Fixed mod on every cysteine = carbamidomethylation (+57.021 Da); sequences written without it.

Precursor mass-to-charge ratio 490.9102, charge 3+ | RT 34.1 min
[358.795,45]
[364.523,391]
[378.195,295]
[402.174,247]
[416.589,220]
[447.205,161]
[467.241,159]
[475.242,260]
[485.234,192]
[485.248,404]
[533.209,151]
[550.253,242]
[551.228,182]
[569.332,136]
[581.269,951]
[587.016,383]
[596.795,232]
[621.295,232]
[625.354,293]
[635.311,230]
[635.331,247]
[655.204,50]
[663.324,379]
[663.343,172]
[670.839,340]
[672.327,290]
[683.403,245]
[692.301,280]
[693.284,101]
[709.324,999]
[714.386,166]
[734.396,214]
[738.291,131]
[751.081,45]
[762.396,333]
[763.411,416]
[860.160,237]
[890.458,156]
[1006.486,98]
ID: MFRDIVQDYQR [highly likely]
Modifications: none; Calculated mass: 1469.7085 Da; Precursor error: +0.2 ppm; Backbone bonds with an ion: 4 of 10; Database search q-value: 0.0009; From protein: Mitochondrial NADH:ubiquinone oxidoreductase 19 kDa subunit (CHLRE_02g100200v5, Q6QAY1); Protein's organism: Chlamydomonas reinhardtii; Measured neutral mass: 1469.709 Da
Fragment assignments:
[358.795,45] n/a
[364.523,391] n/a
[378.195,295] n/a
[402.174,247] n/a
[416.589,220] n/a
[447.205,161] n/a
[467.241,159] n/a
[475.242,260] n/a
[485.234,192] precursor-NH3(3+)
[485.248,404] n/a
[533.209,151] b4-NH3
[550.253,242] b4
[551.228,182] n/a
[569.332,136] n/a
[581.269,951] y4
[587.016,383] n/a
[596.795,232] n/a
[621.295,232] n/a
[625.354,293] n/a
[635.311,230] n/a
[635.331,247] a5
[655.204,50] n/a
[663.324,379] b5
[663.343,172] n/a
[670.839,340] n/a
[672.327,290] n/a
[683.403,245] n/a
[692.301,280] y5-NH3
[693.284,101] n/a
[709.324,999] y5
[714.386,166] n/a
[734.396,214] n/a
[738.291,131] n/a
[751.081,45] n/a
[762.396,333] b6
[763.411,416] n/a
[860.160,237] n/a
[890.458,156] b7
[1006.486,98] n/a

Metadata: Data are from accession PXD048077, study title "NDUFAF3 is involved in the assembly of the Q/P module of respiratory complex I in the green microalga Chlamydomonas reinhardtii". Organism of origin: Chlamydomonas reinhardtii. Recorded for this sample: material: purified mitochondria; extract: immunoprecipitation eluate. Cleavage enzyme: trypsin. What were the spectra measured on? Q Exactive.